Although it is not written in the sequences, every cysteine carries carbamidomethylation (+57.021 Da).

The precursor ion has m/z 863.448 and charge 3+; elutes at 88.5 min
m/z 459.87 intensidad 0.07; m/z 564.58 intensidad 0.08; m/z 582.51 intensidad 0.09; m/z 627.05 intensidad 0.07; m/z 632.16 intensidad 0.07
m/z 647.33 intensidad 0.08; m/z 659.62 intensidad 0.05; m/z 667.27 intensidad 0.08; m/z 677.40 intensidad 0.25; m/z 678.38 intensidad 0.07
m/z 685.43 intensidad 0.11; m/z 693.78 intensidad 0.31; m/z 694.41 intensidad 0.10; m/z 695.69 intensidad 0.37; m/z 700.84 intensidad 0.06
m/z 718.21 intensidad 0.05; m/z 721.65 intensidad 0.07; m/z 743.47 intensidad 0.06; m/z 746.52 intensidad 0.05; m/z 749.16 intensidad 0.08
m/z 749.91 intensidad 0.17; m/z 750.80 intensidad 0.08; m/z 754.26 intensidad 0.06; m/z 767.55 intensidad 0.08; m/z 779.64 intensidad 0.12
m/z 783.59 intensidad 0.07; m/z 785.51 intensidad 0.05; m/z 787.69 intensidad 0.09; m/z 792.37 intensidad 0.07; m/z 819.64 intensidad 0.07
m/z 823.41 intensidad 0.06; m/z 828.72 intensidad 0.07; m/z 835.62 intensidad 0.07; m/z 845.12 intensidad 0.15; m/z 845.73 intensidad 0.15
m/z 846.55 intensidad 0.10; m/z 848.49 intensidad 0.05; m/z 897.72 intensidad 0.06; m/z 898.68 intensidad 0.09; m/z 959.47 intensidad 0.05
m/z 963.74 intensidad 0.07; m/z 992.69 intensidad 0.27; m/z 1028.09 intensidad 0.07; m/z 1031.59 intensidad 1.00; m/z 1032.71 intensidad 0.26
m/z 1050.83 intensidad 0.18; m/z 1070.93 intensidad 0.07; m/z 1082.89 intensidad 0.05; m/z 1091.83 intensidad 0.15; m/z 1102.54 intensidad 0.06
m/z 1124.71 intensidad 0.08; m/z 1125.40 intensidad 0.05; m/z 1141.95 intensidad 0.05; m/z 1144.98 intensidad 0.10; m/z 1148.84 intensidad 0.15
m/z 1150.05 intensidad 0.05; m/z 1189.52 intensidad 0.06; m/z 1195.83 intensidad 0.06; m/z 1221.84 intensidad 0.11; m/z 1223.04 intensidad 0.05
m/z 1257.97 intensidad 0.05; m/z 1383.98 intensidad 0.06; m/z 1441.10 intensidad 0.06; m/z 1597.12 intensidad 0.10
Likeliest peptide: IVGAPPTIDVGSTTMGVNVDQEFIK - more likely than not
Peak assignments: 779.64 -> y6 | 963.74 -> b10 | 992.69 -> y8 | 1082.89 -> b22-H2O^2 | 1091.83 -> y9 | 1124.71 -> y21^2 | 1148.84 -> y10 | 1221.84 -> b24^2 | 1441.10 -> b15 | 1597.12 -> b17

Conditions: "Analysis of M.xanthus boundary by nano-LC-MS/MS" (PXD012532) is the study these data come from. The sample derives from Myxococcus xanthus DK 1622. Conditions of this sample: strain: DK1622; material: colony cells from interaction zone; medium: CTT agar (1.5%); pairing: wild type with wild type (non-boundary); genotype: wild type. Enzyme used for proteolysis: trypsin. Acquired on LTQ Orbitrap Velos with CID. MS2 resolution: low (0.5 m/z tolerance).